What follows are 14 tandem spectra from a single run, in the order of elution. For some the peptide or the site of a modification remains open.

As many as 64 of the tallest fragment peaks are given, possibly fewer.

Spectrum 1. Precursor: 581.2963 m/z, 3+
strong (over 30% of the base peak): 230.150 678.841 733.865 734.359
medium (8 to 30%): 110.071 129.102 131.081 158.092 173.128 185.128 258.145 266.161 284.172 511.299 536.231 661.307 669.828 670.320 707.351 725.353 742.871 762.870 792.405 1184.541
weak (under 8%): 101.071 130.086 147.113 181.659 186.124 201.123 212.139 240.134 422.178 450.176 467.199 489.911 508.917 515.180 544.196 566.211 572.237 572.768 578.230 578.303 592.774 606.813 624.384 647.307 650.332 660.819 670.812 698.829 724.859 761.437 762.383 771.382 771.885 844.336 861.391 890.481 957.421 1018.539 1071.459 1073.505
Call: [Carbamidomethyl]-TVQGSGHQEHINIHK 80%
Identified fragments: [(101.071, "Q immonium"), (110.071, "H immonium"), (129.102, "y1-H2O"), (130.086, "y1-NH3"), (131.081, "a1"), (147.113, "y1"), (230.150, "a2"), (240.134, "b2-H2O"), (258.145, "b2"), (266.161, "y2-H2O"), (284.172, "y2"), (511.299, "y4"), (578.303, "y9²⁺"), (606.813, "y10²⁺"), (624.384, "y5"), (650.332, "y11²⁺"), (678.841, "y12²⁺"), (733.865, "y13-H2O²⁺"), (734.359, "y13-NH3²⁺"), (742.871, "y13²⁺"), (761.437, "y6"), (792.405, "y14²⁺"), (890.481, "y7"), (1018.539, "y8")]

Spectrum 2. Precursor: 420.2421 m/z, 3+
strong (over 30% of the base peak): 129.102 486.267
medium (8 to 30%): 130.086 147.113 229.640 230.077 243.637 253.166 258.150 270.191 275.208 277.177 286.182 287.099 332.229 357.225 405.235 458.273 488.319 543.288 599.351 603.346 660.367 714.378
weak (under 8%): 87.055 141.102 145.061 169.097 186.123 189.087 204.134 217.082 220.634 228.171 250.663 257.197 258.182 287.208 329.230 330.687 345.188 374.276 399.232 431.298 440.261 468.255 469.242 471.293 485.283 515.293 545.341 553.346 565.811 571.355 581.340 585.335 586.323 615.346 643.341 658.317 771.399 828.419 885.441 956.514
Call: LRSEID[Carbamidomethyl]NVKK 75%
Identified fragments: [(87.055, "N immonium"), (129.102, "y1-H2O"), (130.086, "y1-NH3"), (147.113, "y1"), (189.087, "int SE-CO"), (217.082, "int SE"), (228.171, "int VK"), (243.637, "b4²⁺"), (253.166, "b2-NH3"), (257.197, "y2-H2O"), (258.182, "y2-NH3"), (270.191, "b2"), (275.208, "y2"), (287.099, "int D[Carbamidomethyl]N"), (329.230, "a3"), (330.687, "y5²⁺"), (357.225, "b3"), (374.276, "y3"), (458.273, "a4"), (468.255, "b4-H2O"), (469.242, "b4-NH3"), (471.293, "y4-NH3"), (486.267, "b4"), (488.319, "y4"), (571.355, "a5"), (581.340, "b5-H2O"), (599.351, "b5"), (643.341, "y5-NH3"), (660.367, "y5"), (771.399, "b6"), (885.441, "b7")]

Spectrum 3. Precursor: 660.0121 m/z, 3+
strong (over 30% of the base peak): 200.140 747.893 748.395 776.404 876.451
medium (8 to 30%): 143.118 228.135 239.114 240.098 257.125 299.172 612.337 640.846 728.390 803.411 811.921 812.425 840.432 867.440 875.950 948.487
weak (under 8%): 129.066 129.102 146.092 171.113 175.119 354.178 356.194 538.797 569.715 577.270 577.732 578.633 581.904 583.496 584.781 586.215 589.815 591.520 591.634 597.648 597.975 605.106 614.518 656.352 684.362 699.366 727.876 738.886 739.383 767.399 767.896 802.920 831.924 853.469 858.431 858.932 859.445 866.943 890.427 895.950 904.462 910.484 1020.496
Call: unknown

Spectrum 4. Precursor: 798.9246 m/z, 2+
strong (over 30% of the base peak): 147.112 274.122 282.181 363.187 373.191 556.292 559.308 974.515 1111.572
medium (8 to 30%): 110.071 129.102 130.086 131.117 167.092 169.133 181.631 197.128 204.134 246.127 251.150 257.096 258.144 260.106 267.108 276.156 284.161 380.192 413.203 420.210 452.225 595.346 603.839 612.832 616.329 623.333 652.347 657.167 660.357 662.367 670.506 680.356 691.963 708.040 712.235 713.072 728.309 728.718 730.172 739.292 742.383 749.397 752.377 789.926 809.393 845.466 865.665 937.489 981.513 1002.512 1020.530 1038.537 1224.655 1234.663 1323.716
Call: LC[Carbamidomethyl]VLHEK[Carbamidomethyl]TPVSEK 60% / LC[Carbamidomethyl]VLHE[Carbamidomethyl]KTPVSEK 15%
Identified fragments (top candidate): [(110.071, "H immonium"), (129.102, "y1-H2O"), (130.086, "y1-NH3"), (147.112, "y1"), (169.133, "int PV-CO"), (197.128, "int PV"), (246.127, "a2"), (251.150, "int LH"), (258.144, "y2-H2O"), (260.106, "int C[Carbamidomethyl]V"), (267.108, "int HE"), (274.122, "b2"), (276.156, "y2"), (284.161, "int PVS"), (363.187, "y3"), (373.191, "b3"), (380.192, "int LHE"), (413.203, "int PVSE"), (452.225, "int HEK[Carbamidomethyl]"), (556.292, "y9²⁺"), (559.308, "y5"), (612.832, "y10²⁺"), (623.333, "b5"), (652.347, "b11-H2O²⁺"), (660.357, "y6"), (662.367, "y11²⁺"), (742.383, "y12²⁺"), (752.377, "b6"), (789.926, "precursor-H2O²⁺"), (845.466, "y7"), (937.489, "b7"), (974.515, "y8"), (1020.530, "b8-H2O"), (1038.537, "b8"), (1111.572, "y9"), (1224.655, "y10"), (1234.663, "b10"), (1323.716, "y11")]

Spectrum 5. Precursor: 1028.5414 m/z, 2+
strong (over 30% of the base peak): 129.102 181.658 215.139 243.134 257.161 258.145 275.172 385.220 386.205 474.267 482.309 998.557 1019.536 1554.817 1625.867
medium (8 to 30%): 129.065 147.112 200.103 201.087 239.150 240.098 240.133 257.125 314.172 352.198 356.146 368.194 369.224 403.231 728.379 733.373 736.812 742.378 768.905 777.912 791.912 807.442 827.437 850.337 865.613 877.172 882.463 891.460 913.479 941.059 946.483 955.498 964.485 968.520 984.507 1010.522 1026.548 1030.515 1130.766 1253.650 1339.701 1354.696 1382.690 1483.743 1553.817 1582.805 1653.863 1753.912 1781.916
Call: ELAEGEKRLPEETVAQQK at M+1 90%
Molecular formula: C87H147N25O32
Share of listed intensity explained: 45%
Residues whose order the peaks leave open: E1-L2, E4-R8, P10-V14
Identified fragments: [(129.102, "y1-H2O"), (147.112, "y1"), (215.139, "a2"), (243.134, "b2"), (257.161, "y2-H2O"), (258.145, "y2-NH3"), (275.172, "y2"), (314.172, "b3"), (356.146, "int PEE"), (385.220, "y3-H2O"), (386.205, "y3-NH3"), (403.231, "y3"), (474.267, "y4"), (733.373, "b13-NH3²⁺"), (913.479, "b8"), (946.483, "b17-NH3²⁺"), (998.557, "a9"), (1019.536, "precursor-NH3²⁺"), (1026.548, "b9")]

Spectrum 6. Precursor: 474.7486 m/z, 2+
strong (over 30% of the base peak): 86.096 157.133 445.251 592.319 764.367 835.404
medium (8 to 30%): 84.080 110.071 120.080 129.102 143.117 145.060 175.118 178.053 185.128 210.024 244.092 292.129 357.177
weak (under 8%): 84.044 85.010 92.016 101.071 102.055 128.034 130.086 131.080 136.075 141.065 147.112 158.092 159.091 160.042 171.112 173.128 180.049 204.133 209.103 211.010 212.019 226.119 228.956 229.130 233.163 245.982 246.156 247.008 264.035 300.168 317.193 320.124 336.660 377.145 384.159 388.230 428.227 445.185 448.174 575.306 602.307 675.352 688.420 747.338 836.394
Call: IAD[Carbamidomethyl]FGAAAR 90%
Molecular formula: C41H65N13O13
Share of listed intensity explained: 71%
Residues whose order the peaks leave open: none
Identified fragments: [(86.096, "L/I immonium"), (120.080, "F immonium"), (157.133, "a2"), (158.092, "y1-NH3"), (175.118, "y1"), (185.128, "b2"), (229.130, "y2-NH3"), (244.092, "int AD[Carbamidomethyl]"), (246.156, "y2"), (292.129, "int D[Carbamidomethyl]F-CO"), (300.168, "y3-NH3"), (317.193, "y3"), (320.124, "int D[Carbamidomethyl]F"), (357.177, "b3"), (377.145, "int D[Carbamidomethyl]FG"), (388.230, "y4"), (428.227, "y5-NH3"), (445.251, "y5"), (592.319, "y6"), (747.338, "y7-NH3"), (764.367, "y7"), (835.404, "y8")]

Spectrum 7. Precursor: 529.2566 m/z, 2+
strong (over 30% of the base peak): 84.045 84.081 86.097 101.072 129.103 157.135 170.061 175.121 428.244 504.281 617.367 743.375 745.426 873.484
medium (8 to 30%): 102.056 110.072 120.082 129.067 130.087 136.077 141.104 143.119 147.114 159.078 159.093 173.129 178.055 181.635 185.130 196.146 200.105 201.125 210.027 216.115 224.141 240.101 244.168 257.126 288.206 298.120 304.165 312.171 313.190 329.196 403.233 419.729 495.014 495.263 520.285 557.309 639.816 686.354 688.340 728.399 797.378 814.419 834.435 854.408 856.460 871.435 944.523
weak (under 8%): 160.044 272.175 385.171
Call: unidentified

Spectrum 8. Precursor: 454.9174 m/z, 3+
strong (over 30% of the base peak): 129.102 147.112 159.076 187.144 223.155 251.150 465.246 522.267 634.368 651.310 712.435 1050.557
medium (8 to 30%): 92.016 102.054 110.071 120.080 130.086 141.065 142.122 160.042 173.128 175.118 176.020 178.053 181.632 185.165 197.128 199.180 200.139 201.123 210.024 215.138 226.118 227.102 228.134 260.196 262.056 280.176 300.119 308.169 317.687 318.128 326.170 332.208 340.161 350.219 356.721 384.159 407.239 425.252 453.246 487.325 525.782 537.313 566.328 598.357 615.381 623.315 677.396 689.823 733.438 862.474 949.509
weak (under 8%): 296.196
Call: HLVDE[Carbamidomethyl]PQNLIK 40% / HLVD[Carbamidomethyl]EPQNLIK 35%
Identified fragments (top candidate): [(110.071, "H immonium"), (129.102, "y1-H2O"), (130.086, "y1-NH3"), (147.112, "y1"), (187.144, "y3²⁺"), (223.155, "a2"), (251.150, "b2"), (260.196, "y2"), (332.208, "b3-H2O"), (340.161, "int PQN"), (350.219, "b3"), (356.721, "y6²⁺"), (453.246, "int PQNL"), (465.246, "b4"), (487.325, "y4"), (566.328, "int PQNLI"), (598.357, "y5-NH3"), (615.381, "y5"), (623.315, "a5"), (651.310, "b5"), (712.435, "y6")]

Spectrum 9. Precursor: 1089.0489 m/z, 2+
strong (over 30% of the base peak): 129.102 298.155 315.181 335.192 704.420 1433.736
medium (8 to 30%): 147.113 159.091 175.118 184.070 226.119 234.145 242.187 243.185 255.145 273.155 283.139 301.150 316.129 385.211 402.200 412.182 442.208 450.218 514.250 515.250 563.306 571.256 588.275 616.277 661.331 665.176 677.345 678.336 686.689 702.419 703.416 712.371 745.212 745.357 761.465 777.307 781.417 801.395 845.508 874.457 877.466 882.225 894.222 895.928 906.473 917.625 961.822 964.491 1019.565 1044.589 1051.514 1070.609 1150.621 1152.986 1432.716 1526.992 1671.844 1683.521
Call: GSGVEWKGPQVSSSLNLDTSK at M+1 99%
Molecular formula: C93H150N26O34
Share of listed intensity explained: 39%
Residues whose order the peaks leave open: G1-V4, E5-W6, P9-V11, S14-L15
Identified fragments: [(129.102, "y1-H2O"), (147.113, "y1"), (159.091, "W immonium"), (184.070, "b3-H2O"), (234.145, "y2"), (273.155, "a4"), (283.139, "b4-H2O"), (301.150, "b4"), (335.192, "y3"), (402.200, "int QVSS"), (412.182, "b5-H2O"), (450.218, "y4"), (563.306, "y5"), (588.275, "a6"), (616.277, "b6"), (677.345, "y6"), (801.395, "b8"), (877.466, "y8"), (964.491, "y9"), (1051.514, "y10"), (1432.716, "y14")]

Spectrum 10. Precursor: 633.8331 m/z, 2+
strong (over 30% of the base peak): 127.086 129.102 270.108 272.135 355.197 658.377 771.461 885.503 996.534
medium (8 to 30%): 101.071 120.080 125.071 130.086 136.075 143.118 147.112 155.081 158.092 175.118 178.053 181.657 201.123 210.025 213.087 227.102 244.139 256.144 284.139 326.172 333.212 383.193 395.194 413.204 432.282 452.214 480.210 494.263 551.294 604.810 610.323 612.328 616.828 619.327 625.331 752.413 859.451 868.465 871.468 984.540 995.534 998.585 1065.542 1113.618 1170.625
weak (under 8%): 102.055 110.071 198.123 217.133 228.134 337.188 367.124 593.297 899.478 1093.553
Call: no reliable match

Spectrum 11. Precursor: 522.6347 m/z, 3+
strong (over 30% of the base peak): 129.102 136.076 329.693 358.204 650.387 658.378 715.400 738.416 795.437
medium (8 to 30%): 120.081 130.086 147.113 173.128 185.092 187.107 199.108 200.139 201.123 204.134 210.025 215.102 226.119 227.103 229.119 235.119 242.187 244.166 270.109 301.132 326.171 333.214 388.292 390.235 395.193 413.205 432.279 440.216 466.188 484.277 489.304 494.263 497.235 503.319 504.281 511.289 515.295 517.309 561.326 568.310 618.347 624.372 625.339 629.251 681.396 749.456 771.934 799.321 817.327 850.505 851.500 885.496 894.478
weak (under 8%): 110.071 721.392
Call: LKGPDINLPE[Carbamidomethyl]VSVK 65%
Identified fragments: [(129.102, "y1-H2O"), (130.086, "y1-NH3"), (147.113, "y1"), (242.187, "b2"), (270.109, "int GPD"), (326.171, "int PDI"), (333.214, "y3"), (358.204, "y6²⁺"), (432.279, "y4"), (440.216, "int PDIN"), (494.263, "b5-NH3"), (511.289, "b5"), (618.347, "y5"), (624.372, "b6"), (625.339, "y11-H2O²⁺"), (715.400, "y6"), (721.392, "b7-NH3"), (738.416, "b7"), (851.500, "b8")]

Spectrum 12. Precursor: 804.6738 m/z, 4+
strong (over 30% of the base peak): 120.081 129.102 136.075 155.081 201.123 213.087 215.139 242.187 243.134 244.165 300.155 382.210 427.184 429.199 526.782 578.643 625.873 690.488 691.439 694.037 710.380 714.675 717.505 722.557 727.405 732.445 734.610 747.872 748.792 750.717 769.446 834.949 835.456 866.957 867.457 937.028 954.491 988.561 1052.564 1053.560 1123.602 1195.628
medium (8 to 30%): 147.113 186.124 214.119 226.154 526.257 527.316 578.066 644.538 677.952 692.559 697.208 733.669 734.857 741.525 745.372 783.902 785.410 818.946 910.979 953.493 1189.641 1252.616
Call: LEGEIKVPDVDISSPGINVEAPDIHM[Oxidation]KAPK at M+1 90%
Molecular formula: C141H232N36O47S
Share of listed intensity explained: 41%
Residues whose order the peaks leave open: L1-E2, I5-V7, P8-D11, I12-S14, P15-E20, P22-A28
Identified fragments: [(129.102, "y1-H2O"), (147.113, "y1"), (215.139, "a2"), (226.154, "y2-H2O"), (243.134, "b2"), (244.165, "y2"), (300.155, "b3"), (382.210, "int PGIN"), (427.184, "int PDVD"), (429.199, "b4"), (526.782, "y9²⁺"), (769.446, "b7"), (866.957, "y16²⁺"), (867.457, "y16²⁺ 13C"), (988.561, "y9-CH4SO"), (1052.564, "y9"), (1053.560, "y9 13C"), (1123.602, "y10"), (1195.628, "b11")]

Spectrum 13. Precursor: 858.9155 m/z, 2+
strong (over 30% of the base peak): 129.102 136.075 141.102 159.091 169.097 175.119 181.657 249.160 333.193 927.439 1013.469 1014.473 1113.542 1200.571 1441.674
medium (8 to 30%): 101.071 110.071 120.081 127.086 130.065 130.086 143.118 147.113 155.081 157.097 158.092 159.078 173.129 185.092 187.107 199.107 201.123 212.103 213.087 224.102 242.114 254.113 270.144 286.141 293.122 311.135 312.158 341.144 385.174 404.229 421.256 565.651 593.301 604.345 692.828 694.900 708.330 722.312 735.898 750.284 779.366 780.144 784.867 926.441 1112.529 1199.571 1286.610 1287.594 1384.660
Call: LYGPSSVSFADD[Carbamidomethyl]FVR 70%
Identified fragments: [(120.081, "F immonium"), (136.075, "Y immonium"), (158.092, "y1-NH3"), (175.119, "y1"), (224.102, "int GPS-H2O"), (242.114, "int GPS"), (249.160, "a2"), (404.229, "y3-NH3"), (421.256, "y3"), (593.301, "y4"), (708.330, "y5"), (779.366, "y6"), (926.441, "y7"), (1013.469, "y8"), (1014.473, "y8 13C"), (1112.529, "y9"), (1199.571, "y10"), (1286.610, "y11")]

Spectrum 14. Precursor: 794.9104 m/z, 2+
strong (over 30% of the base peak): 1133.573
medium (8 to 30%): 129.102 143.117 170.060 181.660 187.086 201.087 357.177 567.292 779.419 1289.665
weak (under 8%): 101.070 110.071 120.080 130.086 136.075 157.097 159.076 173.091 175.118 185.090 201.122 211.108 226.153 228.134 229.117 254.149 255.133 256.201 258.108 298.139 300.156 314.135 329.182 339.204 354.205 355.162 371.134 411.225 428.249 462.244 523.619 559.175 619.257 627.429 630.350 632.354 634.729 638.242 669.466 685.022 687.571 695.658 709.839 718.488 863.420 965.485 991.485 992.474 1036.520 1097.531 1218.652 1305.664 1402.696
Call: AEVGVPAE[Carbamidomethyl]FGIWTR 90%
Molecular formula: C73H109N19O21
Share of listed intensity explained: 59%
Residues whose order the peaks leave open: A1-E2, G10-I11, W12-T13
Identified fragments: [(120.080, "F immonium"), (129.102, "int VG-CO"), (157.097, "int VG"), (173.091, "a2"), (175.118, "y1"), (201.087, "b2"), (201.122, "int EV-CO"), (211.108, "int EV-H2O"), (229.117, "int EV"), (254.149, "int GVP"), (258.108, "int AE[Carbamidomethyl]"), (300.156, "b3"), (329.182, "a4"), (355.162, "int PAE[Carbamidomethyl]"), (357.177, "b4"), (462.244, "y3"), (567.292, "y9²⁺"), (632.354, "y5"), (779.419, "y6"), (965.485, "y7"), (1036.520, "y8"), (1133.573, "y9"), (1289.665, "y11")]

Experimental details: This one is from Mus musculus. Sample details: material: keratinocytes; genotype: Cre-inducible TurboID-MAP3K1 transgenic. The protease used was trypsin. Acquisition: HCD on Orbitrap Eclipse.